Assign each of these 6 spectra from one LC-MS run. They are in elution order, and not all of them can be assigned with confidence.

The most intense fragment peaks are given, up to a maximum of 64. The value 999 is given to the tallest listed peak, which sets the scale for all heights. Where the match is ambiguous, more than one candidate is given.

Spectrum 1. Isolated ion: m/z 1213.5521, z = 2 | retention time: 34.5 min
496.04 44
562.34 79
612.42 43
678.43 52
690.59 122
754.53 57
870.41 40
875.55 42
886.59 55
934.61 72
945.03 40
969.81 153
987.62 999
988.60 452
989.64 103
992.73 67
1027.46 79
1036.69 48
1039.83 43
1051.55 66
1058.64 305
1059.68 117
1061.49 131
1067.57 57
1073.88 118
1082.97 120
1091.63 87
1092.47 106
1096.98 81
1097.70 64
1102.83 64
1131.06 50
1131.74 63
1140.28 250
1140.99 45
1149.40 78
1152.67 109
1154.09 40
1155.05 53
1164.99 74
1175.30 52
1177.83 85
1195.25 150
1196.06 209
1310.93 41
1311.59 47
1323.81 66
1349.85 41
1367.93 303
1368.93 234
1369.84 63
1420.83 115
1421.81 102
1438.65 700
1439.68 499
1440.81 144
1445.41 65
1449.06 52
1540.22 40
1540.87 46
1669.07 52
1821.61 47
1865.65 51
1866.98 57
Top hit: KDEGEGAAGAGDHKDPSLGAGEAASK at M+1 (probable)
Monoisotopic mass: 2424.1153 Da
Share of listed intensity explained: 61%
Cleavages seen: 10 of 25
Protein: A-kinase anchor protein 12 (AKAP12, Q02952)
Residues: 203-228
Explained peaks: {"562.34": "y6", "690.59": "y8", "886.59": "b10", "969.81": "y11-H2O", "987.62": "y11", "988.60": "y11 M+1", "1058.64": "b12", "1059.68": "b12 M+1", "1091.63": "y24++", "1096.98": "b24++", "1102.83": "y12", "1140.28": "b25++ or y25-H2O++", "1149.40": "y25++", "1323.81": "b14", "1349.85": "y14-H2O", "1367.93": "y14", "1368.93": "y14 M+1", "1420.83": "b15-H2O", "1438.65": "b15", "1439.68": "b15 M+1", "1866.98": "y21"}

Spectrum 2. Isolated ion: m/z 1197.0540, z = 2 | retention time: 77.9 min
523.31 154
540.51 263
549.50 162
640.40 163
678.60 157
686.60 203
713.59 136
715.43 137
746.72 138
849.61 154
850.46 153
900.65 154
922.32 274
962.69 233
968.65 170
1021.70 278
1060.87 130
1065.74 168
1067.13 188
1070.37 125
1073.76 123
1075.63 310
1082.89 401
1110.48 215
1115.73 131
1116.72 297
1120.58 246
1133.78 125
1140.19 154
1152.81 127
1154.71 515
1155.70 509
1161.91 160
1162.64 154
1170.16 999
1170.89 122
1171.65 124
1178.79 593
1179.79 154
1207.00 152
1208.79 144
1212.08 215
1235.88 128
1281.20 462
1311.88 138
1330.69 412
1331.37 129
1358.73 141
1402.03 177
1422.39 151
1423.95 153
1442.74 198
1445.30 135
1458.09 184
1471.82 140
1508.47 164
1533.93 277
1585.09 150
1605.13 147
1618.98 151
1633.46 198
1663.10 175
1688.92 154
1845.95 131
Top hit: LEWGEDEESLELIYHGTDTR at M+1 (possible)
Explained peaks: {"549.50": "y5", "686.60": "y6", "849.61": "y7", "962.69": "y8", "1075.63": "b9 or y9", "1140.19": "y19++", "1533.93": "y13", "1663.10": "y14", "1688.92": "b14-H2O"}

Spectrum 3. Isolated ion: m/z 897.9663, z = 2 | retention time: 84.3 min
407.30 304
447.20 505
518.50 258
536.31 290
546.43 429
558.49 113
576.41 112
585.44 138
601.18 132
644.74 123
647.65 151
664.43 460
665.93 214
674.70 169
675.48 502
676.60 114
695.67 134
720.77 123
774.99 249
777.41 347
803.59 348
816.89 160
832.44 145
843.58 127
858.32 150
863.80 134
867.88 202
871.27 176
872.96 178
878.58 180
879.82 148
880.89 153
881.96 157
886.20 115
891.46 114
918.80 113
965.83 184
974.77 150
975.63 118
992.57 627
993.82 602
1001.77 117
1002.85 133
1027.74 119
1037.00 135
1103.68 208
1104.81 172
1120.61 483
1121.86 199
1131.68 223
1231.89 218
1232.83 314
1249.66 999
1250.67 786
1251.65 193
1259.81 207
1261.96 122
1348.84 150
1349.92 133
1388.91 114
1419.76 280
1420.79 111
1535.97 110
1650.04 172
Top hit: FVEAVEQNTLQEFLK (confident)
Monoisotopic mass: 1793.9200 Da
Share of listed intensity explained: 46%
Cleavages seen: 11 of 14
Protein: SH3 domain-binding glutamic acid-rich-like protein 3 (SH3BGRL3, Q9H299)
Residues: 77-91
Explained peaks: {"407.30": "y3", "447.20": "b4", "536.31": "y4", "546.43": "b5", "664.43": "y5", "774.99": "y13++", "777.41": "y6", "803.59": "b7", "878.58": "y7", "992.57": "y8", "1120.61": "y9", "1131.68": "b10", "1249.66": "y10", "1250.67": "y10 M+1", "1348.84": "y11", "1349.92": "y11 M+1", "1419.76": "y12", "1420.79": "y12 M+1"}

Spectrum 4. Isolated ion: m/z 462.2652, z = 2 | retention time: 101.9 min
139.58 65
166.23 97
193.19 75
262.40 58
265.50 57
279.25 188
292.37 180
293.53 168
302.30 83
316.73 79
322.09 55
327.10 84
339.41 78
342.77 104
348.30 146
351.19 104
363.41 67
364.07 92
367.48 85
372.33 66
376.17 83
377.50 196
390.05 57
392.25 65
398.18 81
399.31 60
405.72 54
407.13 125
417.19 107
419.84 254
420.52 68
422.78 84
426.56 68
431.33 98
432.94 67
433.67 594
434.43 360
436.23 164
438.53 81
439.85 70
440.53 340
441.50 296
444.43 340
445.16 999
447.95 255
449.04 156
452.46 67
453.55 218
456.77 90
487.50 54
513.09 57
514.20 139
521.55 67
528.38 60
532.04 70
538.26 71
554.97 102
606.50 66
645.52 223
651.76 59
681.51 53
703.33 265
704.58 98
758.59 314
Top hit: GYPTLLLF (likely)
Explained peaks: {"166.23": "y1", "193.19": "a2", "279.25": "y2", "392.25": "y3", "453.55": "parent-H2O++", "606.50": "y5", "645.52": "b6", "703.33": "y6", "758.59": "b7"}

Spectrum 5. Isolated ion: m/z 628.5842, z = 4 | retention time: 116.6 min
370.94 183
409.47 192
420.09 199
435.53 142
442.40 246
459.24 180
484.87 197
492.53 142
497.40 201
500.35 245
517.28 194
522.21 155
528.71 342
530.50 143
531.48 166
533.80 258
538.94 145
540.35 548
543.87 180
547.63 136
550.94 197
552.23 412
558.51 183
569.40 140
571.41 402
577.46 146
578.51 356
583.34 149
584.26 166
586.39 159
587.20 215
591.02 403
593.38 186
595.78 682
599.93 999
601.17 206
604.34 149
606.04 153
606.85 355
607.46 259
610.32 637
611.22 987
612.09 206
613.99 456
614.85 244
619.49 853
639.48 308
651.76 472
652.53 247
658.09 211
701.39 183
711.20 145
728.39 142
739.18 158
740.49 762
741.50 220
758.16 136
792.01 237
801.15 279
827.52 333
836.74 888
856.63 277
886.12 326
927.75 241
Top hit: IPILYGEVEKLEESAVTVMFDK at M+1 (likely)
Explained peaks: {"409.47": "y3 or a4", "540.35": "y4", "639.48": "y5", "740.49": "y6", "741.50": "y6 M+1", "801.15": "b14++", "836.74": "b15++", "886.12": "b16++", "927.75": "y16++ or b17-H2O++"}

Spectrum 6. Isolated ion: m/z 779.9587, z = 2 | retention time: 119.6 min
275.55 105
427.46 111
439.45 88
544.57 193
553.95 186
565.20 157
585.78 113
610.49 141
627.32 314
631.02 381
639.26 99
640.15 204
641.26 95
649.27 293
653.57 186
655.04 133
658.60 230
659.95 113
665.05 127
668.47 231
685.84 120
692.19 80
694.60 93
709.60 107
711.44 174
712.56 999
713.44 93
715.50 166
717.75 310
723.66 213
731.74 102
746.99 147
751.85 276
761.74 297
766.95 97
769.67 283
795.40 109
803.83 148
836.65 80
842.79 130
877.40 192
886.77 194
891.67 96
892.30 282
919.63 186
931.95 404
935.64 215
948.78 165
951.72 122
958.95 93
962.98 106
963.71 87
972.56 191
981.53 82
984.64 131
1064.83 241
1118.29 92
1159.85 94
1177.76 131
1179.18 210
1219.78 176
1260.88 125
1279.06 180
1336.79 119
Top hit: LIIVSNPVDILTYV (possible); LLIVSNPVDILTYV (possible)
Leucine and isoleucine cannot be told apart here.
Explained peaks, assuming the first: {"439.45": "b4", "723.66": "y6", "836.65": "b8", "919.63": "y8", "951.72": "b9", "1064.83": "b10", "1159.85": "b11-H2O", "1177.76": "b11", "1219.78": "y11", "1260.88": "b12-H2O", "1279.06": "b12"}

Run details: This sample is of Homo sapiens origin. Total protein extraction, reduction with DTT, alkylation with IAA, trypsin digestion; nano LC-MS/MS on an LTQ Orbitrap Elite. Experimental condition: strain: HUVEC; material: cells. Proteins were subjected to digestion with trypsin. Spectra from LTQ Orbitrap Elite, fragmentation method CID. MS2 resolution: low (0.5 m/z tolerance).